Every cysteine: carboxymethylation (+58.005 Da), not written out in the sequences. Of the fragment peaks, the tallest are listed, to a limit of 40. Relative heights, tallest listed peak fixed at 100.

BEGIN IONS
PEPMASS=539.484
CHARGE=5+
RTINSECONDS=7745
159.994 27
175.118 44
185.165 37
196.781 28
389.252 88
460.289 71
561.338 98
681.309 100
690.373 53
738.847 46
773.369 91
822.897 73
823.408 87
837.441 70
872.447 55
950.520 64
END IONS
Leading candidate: VKEDEDDKTVSDLAVVLFETATLR - 90%
PTMs: none; Elemental formula: C117H193N29O43; Explained intensity: 78%; Backbone bonds with an ion: 10 of 23
What each peak is: 681.309 is b12^2+, 561.338 is y5, 773.369 is b14^2+, 389.252 is y3, 822.897 is b15^2+, 460.289 is y4, 837.441 is y7, 950.520 is y8, 872.447 is b16^2+, 690.373 is y6, 175.118 is y1

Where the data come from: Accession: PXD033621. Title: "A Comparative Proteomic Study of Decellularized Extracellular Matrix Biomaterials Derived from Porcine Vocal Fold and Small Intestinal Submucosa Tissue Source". The biological material was derived from Sus scrofa. The sample was digested using trypsin. Spectra from Orbitrap Fusion.